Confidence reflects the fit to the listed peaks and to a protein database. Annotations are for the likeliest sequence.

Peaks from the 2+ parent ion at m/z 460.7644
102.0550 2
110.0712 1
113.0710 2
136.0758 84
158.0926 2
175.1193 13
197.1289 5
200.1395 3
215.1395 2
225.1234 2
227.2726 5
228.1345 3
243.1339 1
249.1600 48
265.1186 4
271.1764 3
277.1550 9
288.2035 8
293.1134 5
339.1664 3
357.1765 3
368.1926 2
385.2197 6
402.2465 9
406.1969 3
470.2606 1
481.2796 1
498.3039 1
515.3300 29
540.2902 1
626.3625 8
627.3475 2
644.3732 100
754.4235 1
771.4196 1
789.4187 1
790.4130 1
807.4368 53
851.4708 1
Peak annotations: 102.06 [imm E], 136.08 [imm Y], 158.09 [y1-NH3], 175.12 [y1], 200.14 [IN-CO internal], 215.14 [EI-CO internal], 225.12 [EI-H2O internal], 228.13 [IN internal], 243.13 [EI internal], 249.16 [a2], 265.12 [YE-CO internal], 271.18 [y2-NH3], 277.16 [b2], 288.20 [y2], 293.11 [YE internal], 339.17 [EIN-H2O internal], 357.18 [EIN internal], 385.22 [y3-NH3], 402.25 [y3], 406.20 [b3], 470.26 [EINL internal], 498.30 [y4-NH3], 515.33 [y4], 626.36 [y5-H2O], 627.35 [y5-NH3], 644.37 [y5], 789.42 [y6-H2O], 790.41 [y6-NH3], 807.44 [y6]
Putative peptide: LYEINLR (0.99)
Calculated mass: 919.5127 Da; Error: +1.7 ppm; Neutral mass: 919.514 Da

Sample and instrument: Cleavage enzyme: trypsin. Fragment ions were generated by HCD.